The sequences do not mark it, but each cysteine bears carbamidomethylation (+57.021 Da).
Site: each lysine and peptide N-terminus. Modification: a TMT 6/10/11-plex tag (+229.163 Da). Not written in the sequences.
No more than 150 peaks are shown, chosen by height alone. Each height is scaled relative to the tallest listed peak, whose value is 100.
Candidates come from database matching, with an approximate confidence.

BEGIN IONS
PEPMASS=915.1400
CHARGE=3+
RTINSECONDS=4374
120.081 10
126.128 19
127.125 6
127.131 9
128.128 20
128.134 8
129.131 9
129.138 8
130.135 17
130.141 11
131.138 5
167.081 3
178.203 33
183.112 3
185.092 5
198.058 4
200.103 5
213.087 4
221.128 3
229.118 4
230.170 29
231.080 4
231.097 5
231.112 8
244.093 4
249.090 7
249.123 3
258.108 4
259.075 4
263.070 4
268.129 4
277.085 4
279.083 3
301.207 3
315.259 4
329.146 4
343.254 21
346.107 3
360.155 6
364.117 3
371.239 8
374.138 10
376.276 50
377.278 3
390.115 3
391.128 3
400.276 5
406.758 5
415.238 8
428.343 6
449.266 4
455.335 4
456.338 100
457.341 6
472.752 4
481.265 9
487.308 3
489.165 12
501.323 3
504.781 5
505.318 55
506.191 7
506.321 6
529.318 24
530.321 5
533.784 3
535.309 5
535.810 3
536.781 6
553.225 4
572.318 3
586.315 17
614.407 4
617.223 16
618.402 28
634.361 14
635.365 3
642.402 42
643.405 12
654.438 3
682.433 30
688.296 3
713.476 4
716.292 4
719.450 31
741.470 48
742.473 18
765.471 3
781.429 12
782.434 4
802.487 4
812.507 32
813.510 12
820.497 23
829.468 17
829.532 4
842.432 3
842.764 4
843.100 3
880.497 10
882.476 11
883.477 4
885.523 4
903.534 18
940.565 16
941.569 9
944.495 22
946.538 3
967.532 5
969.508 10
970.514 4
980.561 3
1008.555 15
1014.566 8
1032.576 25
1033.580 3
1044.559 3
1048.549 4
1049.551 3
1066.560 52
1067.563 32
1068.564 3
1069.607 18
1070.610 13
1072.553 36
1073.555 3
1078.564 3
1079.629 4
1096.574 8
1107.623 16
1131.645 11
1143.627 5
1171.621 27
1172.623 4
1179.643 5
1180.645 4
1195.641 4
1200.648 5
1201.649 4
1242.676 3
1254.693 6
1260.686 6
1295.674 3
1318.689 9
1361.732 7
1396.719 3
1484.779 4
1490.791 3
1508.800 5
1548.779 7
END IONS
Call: LIPEM(ox)DQVFTEVEM(ox)TTLEK 90%
Matched intensity: 58%; Backbone bonds with an ion: 16 of 18; Source protein: Hypoxia up-regulated protein 1 (Hyou1, Q9JKR6); Residues: 841-859; Organism: Mus musculus; Neutral mass: 2742.398 Da; Residues the ladder does not order: P3-E4, T10-E11
What each peak is:
456.34,b(2)
505.32,y(2)
376.28,y(1)
1072.55,b(7)
719.45,y(4)
682.43,b(4)
230.17,tag ion
618.40,y(3)
1171.62,b(8)
1032.58,y(7)-CH4SO
820.50,y(5)
944.50,b(6)
343.25,b(1)
128.13,reporter ion
126.13,reporter ion
903.53,y(6)-CH4SO
130.14,reporter ion
829.47,b(5)
617.22,internal PEM(ox)DQ
1107.62,b(8)-CH4SO
1008.56,b(7)-CH4SO
489.17,internal PEM(ox)D
1131.65,y(8)-CH4SO
130.14,reporter ion
120.08,Imm-F
374.14,internal PEM(ox)
880.50,b(6)-CH4SO
127.13,reporter ion
1318.69,b(9)
129.13,reporter ion
128.13,reporter ion
129.14,reporter ion
231.11,internal FT-H2O
1096.57,y(7)
1548.78,b(11)
1361.73,y(10)-CH4SO
249.09,internal M(ox)T
428.34,a(2)
127.13,reporter ion
1254.69,b(9)-CH4SO
1260.69,y(9)-CH4SO
506.32,y(2) M+1
457.34,b(2) M+1
1143.63,a(8)
967.53,y(6)
231.10,internal TE
131.14,reporter ion
1508.80,y(11)-CH4SO
1195.64,y(8)
213.09,internal TE-H2O
802.49,y(5)-H2O
263.07,internal M(ox)D
716.29,internal PEM(ox)DQV
315.26,a(1)
1172.62,b(8) M+1
277.09,internal EM(ox)
231.08,internal M(ox)T-H2O
244.09,internal DQ
1484.78,b(11)-CH4SO
229.12,internal EV
259.08,internal EM(ox)-H2O
249.12,internal FT
765.47,b(5)-CH4SO
487.31,y(2)-H2O
1044.56,a(7)
1078.56,y(7)-H2O
1073.56,b(7) M+1
377.28,y(1) M+1
1033.58,y(7)-CH4SO M+1
654.44,a(4)
391.13,internal M(ox)DQ
221.13,internal FT-CO
Likely interfering peptide: AVEIVAQEMM(ox)TDLPSTFEEK, 3+, precursor 914.81. Ions: b(2) 400.28, b(3) 529.32, y(3) 634.36, b(4) 642.40, b(5) 741.47, y(4) 781.43, b(6) 812.51, y(5) 882.48, b(7) 940.57, y(6) 969.51, y(7) 1066.56, b(8) 1069.61, y(8) 1179.64, b(9) 1200.65

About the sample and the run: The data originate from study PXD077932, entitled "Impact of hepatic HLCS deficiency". The sample derives from Mus musculus. Conditions of this sample: run type: fraction series; material: liver; genotype: Hlcs floxed; time: 24 h fasted; tmt mix: eGFP-injected control and iCre-injected Hlcs liver knockout; fraction: 13. Protease used: trypsin. The mass spectrometer used was Orbitrap Fusion Lumos, with HCD as the fragmentation method.